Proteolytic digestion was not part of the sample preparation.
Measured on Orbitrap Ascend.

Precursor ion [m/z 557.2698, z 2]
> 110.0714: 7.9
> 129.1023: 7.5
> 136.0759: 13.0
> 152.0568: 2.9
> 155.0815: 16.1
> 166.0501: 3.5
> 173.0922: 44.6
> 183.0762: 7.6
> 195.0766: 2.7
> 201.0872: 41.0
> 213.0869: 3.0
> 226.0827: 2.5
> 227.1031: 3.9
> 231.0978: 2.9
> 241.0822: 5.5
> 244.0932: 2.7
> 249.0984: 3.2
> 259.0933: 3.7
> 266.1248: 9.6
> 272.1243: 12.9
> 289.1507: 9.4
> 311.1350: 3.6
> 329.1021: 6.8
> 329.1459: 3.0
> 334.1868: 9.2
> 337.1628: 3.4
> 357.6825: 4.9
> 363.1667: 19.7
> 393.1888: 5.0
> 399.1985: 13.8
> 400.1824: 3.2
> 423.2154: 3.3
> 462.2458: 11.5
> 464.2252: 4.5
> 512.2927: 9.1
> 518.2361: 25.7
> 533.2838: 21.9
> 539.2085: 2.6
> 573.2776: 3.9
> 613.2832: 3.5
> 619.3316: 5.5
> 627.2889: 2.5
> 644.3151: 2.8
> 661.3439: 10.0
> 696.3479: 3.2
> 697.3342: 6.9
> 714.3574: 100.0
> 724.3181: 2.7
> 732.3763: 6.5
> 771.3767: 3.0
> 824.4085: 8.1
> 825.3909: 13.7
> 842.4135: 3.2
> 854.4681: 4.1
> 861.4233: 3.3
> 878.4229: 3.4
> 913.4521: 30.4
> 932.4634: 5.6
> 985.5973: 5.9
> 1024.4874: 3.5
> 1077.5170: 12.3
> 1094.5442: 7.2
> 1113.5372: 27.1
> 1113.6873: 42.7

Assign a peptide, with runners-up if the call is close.
AEAQPVHQAY
Probability: 99%

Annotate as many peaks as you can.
{"518.24": "y4", "714.36": "y6", "357.68": "y6^2", "842.41": "y7", "913.45": "y8", "201.09": "b2", "272.12": "b3", "400.18": "b4", "861.42": "b8", "932.46": "b9", "363.17": "y3-H2O", "697.33": "y6-NH3", "825.39": "y7-NH3", "1024.49": "y9-H2O", "183.08": "b2-H2O", "173.09": "a2", "1113.54": "parent", "266.12": "int(HQ)", "311.14": "int(EAQ-H2O)", "329.15": "int(EAQ)", "334.19": "int(PVH)", "337.16": "int(HQA)", "462.25": "int(QPVH)", "533.28": "int(PVHQA)", "110.07": "immonium H", "136.08": "immonium Y"}

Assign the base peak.
Peak m/z 714.3574 -> y6: the last 6 residues (PVHQAY), charge 1+.

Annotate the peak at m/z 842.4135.
m/z 842.4135 = y7; the last 7 residues (QPVHQAY), charge 1+.